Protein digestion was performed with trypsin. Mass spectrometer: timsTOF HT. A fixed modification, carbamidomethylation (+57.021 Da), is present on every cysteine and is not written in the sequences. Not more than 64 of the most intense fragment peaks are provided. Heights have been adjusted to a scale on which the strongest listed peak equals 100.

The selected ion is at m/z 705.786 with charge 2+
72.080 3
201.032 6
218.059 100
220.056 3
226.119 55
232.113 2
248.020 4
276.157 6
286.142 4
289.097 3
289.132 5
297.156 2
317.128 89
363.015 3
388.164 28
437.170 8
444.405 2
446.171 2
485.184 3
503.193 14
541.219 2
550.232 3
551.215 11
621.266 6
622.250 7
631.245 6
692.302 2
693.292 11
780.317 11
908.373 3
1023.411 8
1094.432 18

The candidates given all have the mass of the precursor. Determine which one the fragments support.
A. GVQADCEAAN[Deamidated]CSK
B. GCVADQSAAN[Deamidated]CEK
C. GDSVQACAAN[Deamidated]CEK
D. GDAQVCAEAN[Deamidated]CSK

B
Looking at matched b and y ions, we get 2 for A, 13 for B, 4 for C and 2 for D.

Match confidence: 85%
Marked peaks:
b2 218.06
b3 317.13
b4 388.16
y10 1094.43
b5 503.19
y4 551.22
y7 780.32
y6 693.29
y9 1023.41
y5 622.25
b6 631.25
y2 276.16
a3 289.13
internal VAD 286.14
y8 908.37
imm(V) 72.08
b5-H2O 485.18
y8-NH3++ 446.17